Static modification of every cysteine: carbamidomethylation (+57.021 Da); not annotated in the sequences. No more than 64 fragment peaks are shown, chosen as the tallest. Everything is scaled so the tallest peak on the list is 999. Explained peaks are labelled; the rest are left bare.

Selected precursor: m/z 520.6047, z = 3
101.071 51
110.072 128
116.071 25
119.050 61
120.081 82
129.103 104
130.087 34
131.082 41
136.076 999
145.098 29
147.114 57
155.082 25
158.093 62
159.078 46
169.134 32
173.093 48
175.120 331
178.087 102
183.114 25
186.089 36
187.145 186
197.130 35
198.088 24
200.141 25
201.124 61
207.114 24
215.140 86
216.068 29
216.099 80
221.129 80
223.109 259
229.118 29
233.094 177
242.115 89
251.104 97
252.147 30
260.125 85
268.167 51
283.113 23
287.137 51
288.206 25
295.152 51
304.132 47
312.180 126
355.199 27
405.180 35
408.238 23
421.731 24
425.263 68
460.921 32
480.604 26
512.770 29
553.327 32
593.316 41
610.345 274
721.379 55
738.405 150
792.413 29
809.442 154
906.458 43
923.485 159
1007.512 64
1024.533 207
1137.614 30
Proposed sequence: no peptide assigned

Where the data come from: Proteins were digested with trypsin. Data were collected with HCD fragmentation on LTQ Orbitrap Elite.